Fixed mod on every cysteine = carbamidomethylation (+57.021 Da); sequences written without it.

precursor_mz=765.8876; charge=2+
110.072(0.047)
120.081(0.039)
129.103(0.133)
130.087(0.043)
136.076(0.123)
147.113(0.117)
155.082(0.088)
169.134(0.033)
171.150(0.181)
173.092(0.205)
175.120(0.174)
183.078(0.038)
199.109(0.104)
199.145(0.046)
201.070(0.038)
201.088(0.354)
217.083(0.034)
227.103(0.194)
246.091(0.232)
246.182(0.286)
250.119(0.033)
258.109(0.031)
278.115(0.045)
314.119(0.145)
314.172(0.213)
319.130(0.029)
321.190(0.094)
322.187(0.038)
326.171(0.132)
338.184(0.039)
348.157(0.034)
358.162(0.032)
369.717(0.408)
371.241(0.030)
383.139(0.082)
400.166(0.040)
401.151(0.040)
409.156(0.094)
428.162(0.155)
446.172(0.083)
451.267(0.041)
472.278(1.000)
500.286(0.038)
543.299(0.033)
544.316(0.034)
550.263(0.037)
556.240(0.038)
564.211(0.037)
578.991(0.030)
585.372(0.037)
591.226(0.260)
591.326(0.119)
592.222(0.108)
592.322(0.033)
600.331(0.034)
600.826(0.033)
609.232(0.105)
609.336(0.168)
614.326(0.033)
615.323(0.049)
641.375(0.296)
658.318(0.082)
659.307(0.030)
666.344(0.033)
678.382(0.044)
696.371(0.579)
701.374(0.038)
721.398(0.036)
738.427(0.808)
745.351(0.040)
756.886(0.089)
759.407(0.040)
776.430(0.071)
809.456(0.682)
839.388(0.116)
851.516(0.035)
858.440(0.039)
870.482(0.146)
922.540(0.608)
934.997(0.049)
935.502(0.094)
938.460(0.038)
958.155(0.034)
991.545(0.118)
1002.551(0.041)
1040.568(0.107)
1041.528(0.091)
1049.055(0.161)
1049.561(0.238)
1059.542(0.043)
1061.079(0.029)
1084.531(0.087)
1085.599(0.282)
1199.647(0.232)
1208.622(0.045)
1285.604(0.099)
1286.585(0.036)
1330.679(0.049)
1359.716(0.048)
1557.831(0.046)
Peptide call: EAMNYLLSHPEVK
Estimated probability: 99%
Other candidates: n/a
PTMs: none | Chemical formula: C68H107N17O21S | Theoretical neutral mass: 1529.7548 Da | Mass error: +3.8 ppm | Explained intensity: 57% | Bonds covered: 11 of 12 | Protein's organism: Homo sapiens | Precursor neutral mass: 1529.761 Da | Order taken from the database: P10-E11
Assignments: y(1) +K (147.113), y(2) +V (246.182), y(4) +PE (472.278), y(5) +H (609.336), y(6) +S (696.371), y(7) +L (809.456), y(8) +L (922.540), y(9) +Y (1085.599), y(9)²⁺ (543.299), y(10) +N (1199.647), y(10)²⁺ (600.331), y(11) +M (1330.679), y(12)²⁺ +A (701.374), b(2) +EA (201.088), b(4) +MN (446.172), b(5) +Y (609.232), b(11) (1285.604), y(1)-H2O (129.103), y(1)-NH3 (130.087), y(5)-H2O (591.326), b(2)-H2O (183.078), b(3)-H2O (314.119), b(4)-H2O (428.162), b(5)-H2O (591.226), a(2) (173.092), parent-H2O²⁺ (756.886), int PE-CO (199.109), int PE (227.103), int MN (246.091), int NY-CO (250.119), int NY (278.115), int PEV (326.171), int LSH (338.184), int MNY (409.156), int LLSH (451.267), immonium H (110.072), immonium Y (136.076)

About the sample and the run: Sample origin: Homo sapiens. Fragmentation used: HCD.